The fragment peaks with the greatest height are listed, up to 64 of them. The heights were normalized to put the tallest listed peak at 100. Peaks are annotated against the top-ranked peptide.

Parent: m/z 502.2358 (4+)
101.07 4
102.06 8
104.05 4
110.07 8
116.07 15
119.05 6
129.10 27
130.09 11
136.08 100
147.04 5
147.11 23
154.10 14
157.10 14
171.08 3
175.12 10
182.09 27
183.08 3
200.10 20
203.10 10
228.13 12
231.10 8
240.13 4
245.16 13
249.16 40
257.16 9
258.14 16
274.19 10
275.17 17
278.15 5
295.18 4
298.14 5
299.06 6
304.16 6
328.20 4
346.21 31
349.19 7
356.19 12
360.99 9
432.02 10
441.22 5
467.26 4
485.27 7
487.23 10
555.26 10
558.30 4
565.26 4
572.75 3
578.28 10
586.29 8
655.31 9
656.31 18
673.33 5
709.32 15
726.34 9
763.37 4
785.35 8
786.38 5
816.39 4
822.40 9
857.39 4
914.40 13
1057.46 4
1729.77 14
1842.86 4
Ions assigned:
immonium Q 101.07
immonium E 102.06
immonium H 110.07
immonium Y 136.08
y1 175.12
a2 249.16
y2 304.16
y3 441.22
int(SRDQ) 487.23
y4 555.26
y9²⁺ 572.75
y5 656.31
b12²⁺ 726.34
b6 763.37
y6 785.35
y7 914.40
y8 1057.46
y14 1729.77
y15 1842.86
Peptide call: YISRDQVSE(me)EETNHER
Est. probability: 85%
Could also be: YISRDQVSEE(me)ETNHER (5%)
Modified residues: methylation on E9
Calculated monoisotopic mass: 2004.9137 Da
Precursor error: +0.2 ppm
Share of listed intensity explained: 38%
Observed mass: 2004.914 Da

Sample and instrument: Sampled organism(s): Bacillus subtilis subsp. subtilis str. 168. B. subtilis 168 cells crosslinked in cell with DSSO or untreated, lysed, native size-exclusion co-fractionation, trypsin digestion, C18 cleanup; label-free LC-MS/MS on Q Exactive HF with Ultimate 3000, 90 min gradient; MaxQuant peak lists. The peptides result from digestion with trypsin.